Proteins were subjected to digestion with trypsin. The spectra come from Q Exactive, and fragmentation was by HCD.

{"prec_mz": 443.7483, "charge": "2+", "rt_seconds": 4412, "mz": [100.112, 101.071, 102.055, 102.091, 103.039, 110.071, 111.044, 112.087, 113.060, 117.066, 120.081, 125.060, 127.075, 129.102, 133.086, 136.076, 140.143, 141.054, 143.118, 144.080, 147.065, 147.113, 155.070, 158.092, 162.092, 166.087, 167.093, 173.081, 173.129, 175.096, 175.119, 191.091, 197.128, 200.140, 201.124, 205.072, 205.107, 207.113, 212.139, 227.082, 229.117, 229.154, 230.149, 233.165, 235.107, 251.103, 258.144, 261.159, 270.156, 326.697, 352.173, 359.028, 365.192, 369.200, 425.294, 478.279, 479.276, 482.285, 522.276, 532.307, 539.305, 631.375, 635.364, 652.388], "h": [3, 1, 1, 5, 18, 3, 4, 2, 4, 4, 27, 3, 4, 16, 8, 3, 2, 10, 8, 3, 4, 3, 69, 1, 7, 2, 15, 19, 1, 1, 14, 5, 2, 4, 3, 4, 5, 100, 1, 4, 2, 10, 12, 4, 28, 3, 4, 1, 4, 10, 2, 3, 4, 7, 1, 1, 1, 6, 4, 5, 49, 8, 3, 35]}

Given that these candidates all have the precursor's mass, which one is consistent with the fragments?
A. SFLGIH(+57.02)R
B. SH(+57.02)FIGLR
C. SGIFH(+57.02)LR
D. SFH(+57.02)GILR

Answer: A
The b and y ions that match come to 8 for A, 1 for B, 3 for C and 4 for D.

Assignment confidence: 90%
Interpreted peaks:
- 175.119: y_1 +R
- 369.200: y_2 +H(+57.02)
- 482.285: y_3 +I
- 539.305: y_4 +G
- 270.156: y_4(2+)
- 652.388: y_5 +L
- 326.697: y_5(2+)
- 235.107: b_2 +SF
- 158.092: y_1-NH3
- 352.173: y_2-NH3
- 522.276: y_4-NH3
- 635.364: y_5-NH3
- 207.113: a_2
- 233.165: int. FL-CO
- 261.159: int. FL
- 365.192: int. GIH(+57.02)
- 478.279: int. LGIH(+57.02)
- 110.071: H immonium
- 112.087: R-NH3 immonium
- 120.081: F immonium